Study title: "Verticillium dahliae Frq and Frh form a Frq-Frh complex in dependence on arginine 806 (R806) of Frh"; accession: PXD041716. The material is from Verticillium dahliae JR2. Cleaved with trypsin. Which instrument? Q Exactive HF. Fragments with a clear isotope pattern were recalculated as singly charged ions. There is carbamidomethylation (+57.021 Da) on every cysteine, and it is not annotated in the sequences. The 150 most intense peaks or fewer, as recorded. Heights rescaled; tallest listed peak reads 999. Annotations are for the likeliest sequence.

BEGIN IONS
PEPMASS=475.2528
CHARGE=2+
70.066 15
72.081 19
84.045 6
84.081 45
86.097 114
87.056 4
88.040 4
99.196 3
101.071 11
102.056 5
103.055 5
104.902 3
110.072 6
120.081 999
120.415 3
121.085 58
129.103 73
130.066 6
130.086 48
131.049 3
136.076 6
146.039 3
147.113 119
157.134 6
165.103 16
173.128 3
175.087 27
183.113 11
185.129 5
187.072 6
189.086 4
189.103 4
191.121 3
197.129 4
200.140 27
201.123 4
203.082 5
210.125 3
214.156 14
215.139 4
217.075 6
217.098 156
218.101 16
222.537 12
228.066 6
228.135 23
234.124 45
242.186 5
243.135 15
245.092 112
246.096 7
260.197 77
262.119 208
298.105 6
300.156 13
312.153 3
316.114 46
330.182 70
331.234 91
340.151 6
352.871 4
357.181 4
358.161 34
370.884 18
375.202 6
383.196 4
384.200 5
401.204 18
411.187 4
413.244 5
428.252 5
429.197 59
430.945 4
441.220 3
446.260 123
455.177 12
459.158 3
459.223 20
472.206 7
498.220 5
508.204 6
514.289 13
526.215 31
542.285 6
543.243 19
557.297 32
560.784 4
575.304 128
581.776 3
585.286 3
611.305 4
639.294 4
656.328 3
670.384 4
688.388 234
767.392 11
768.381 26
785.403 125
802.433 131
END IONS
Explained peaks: 147.113 = y1, 260.197 = y2, 331.234 = y3, 446.260 = y4, 575.304 = y5, 688.388 = y6, 802.433 = y7, 262.119 = b2, 375.202 = b3, 129.103 = y1-H2O, 130.086 = y1-NH3, 242.186 = y2-H2O, 428.252 = y4-H2O, 557.297 = y5-H2O, 670.384 = y6-H2O, 785.403 = y7-NH3, 245.092 = b2-NH3, 234.124 = a2, 157.134 = internal AL-CO, 185.129 = internal AL, 187.072 = internal DA, 200.140 = internal NL-CO, 215.139 = internal LE-CO, 228.135 = internal NL, 243.135 = internal LE, 298.105 = internal EDA-H2O, 300.156 = internal DAL, 316.114 = internal EDA, 340.151 = internal LED-H2O, 358.161 = internal LED, 429.197 = internal LEDA, 472.206 = internal NLED, 84.045 = imm. E-H2O, 84.081 = imm. K-NH3, 86.097 = imm. L/I, 87.056 = imm. N, 88.040 = imm. D, 102.056 = imm. E, 120.081 = imm. F, 121.085 = imm. F 13C, 246.096 = b2-NH3 13C
ID: FNLEDALK
Probability correct: 99%
PTMs: none
Monoisotopic mass: 948.4916 Da
Mass error: -0.6 ppm
Bonds covered: 7 of 7
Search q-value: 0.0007
Protein: L-arabinitol 4-dehydrogenase (BJF96_g678, A0A2J8CNI0)
Residues: 348-355
Protein's organism: Verticillium dahliae
Measured neutral mass: 948.491 Da